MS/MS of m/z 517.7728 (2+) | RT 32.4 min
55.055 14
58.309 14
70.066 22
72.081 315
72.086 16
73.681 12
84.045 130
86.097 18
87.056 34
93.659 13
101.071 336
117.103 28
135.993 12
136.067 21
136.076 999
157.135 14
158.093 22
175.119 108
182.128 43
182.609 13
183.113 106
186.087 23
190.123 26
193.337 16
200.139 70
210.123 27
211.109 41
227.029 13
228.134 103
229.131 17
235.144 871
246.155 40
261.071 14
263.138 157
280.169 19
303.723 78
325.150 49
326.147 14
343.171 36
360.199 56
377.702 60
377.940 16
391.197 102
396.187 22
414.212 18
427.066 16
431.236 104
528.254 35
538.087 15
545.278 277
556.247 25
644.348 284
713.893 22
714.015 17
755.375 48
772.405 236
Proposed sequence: YVQVNANAR 0.99
Chemical formula: C44H71N15O14 | Explained intensity: 84% | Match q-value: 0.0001 | Stretches of unproven order: Y1-V2
Assigned peaks:
- 136.076: immonium Y
- 235.144: a2+
- 101.071: immonium Q
- 72.081: immonium V
- 644.348: y6+
- 545.278: y5+
- 772.405: y7+
- 263.138: b2+
- 84.045: immonium Q-NH3
- 175.119: y1+
- 431.236: y4+
- 228.134: int. VQ
- 391.197: b3+
- 200.139: int. VQ-CO
- 360.199: y3+
- 755.375: y7-NH3+
- 246.155: y2+
- 343.171: y3-NH3+
- 528.254: y5-NH3+
- 87.056: immonium N
- 186.087: int. NA
- 158.093: y1-NH3+
- 414.212: y4-NH3+
- 229.131: y2-NH3+

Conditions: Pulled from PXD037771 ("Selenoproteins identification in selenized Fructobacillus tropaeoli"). The sample was taken from Fructobacillus tropaeoli. Sample conditions: strain: CRL 2034; material: cell-free extract; medium: MRSf; time: 24 h growth; extract: size-exclusion chromatography selenium peak fraction, trypsin digest. Digestion protease: trypsin. The instrument in this experiment was Q Exactive HF; ions were fragmented by HCD.